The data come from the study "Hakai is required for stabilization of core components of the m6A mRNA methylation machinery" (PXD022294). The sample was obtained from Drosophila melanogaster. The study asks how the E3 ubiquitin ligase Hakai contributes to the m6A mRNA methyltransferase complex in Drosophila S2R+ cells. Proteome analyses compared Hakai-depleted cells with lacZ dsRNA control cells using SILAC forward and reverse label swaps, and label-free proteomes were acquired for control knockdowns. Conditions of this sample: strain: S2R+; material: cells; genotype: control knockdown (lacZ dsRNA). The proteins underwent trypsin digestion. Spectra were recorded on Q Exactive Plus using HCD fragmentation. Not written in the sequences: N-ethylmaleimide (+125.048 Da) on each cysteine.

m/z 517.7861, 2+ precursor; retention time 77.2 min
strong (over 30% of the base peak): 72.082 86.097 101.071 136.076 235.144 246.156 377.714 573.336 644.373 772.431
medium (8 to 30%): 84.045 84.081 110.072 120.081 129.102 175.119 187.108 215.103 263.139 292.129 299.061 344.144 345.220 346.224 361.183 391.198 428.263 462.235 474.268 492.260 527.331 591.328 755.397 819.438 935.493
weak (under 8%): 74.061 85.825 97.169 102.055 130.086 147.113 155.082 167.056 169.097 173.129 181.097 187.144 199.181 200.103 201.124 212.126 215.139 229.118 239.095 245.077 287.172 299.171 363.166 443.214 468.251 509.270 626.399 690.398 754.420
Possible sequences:
* VYQAVIDAR [secure, 99%]
PTMs: none | Calculated mass: 1033.5556 Da | Error: +1.9 ppm | Matched intensity: 74% | Cleavages seen: 8 of 8 | Protein's organism: Drosophila melanogaster | Precursor neutral mass: 1033.558 Da | Order taken from the database: none
Fragment annotation: 72.082 is V immonium | 84.045 is Q-NH3 immonium | 86.097 is L/I immonium | 101.071 is Q immonium | 136.076 is Y immonium | 175.119 is y1 | 200.103 is internal QA | 201.124 is internal ID-CO | 229.118 is internal ID | 235.144 is a2 | 246.156 is y2 | 263.139 is b2 | 287.172 is y5 2+ | 292.129 is internal YQ | 299.171 is internal QAV | 361.183 is y3 | 363.166 is internal YQA | 377.714 is y7-H2O 2+ | 391.198 is b3 | 462.235 is b4 | 468.251 is y8 2+ | 474.268 is y4 | 509.270 is prec-NH3 2+ | 573.336 is y5 | 644.373 is y6 | 754.420 is y7-H2O | 772.431 is y7 | 935.493 is y8